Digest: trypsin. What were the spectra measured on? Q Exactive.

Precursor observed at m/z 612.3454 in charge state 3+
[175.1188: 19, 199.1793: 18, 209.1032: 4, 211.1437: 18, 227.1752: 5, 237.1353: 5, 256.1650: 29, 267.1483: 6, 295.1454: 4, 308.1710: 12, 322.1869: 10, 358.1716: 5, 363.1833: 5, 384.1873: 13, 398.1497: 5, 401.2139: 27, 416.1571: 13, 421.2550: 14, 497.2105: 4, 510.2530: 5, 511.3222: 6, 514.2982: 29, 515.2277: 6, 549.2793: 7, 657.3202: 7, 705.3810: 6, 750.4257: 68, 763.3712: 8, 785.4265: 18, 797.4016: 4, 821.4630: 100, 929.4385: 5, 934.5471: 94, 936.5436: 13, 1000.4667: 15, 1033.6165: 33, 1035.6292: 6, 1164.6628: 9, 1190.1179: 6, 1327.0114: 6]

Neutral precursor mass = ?
Neutral mass: 1834.014 Da; formula: (m/z − 1.00728) × 3.

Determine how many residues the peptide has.
It contains 18 residues.

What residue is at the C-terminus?
R = arginine.

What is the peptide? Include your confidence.
AALLGGSTMVIAHVLPER (prob. 99%)

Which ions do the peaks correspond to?
y7 821.4630, y8 934.5471, y6 750.4257, y9 1033.6165, b3 256.1650, y4 514.2982, y3 401.2139, y1 175.1188, internal LP 211.1437, internal LL-CO 199.1793, internal VIAH 421.2550, y3-NH3 384.1873, internal AHV 308.1710, internal IAH 322.1869, y10 1164.6628, y13 2+ 705.3810, internal HV 237.1353, internal LL 227.1752, internal AH 209.1032

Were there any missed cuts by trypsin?
The peptide contains none.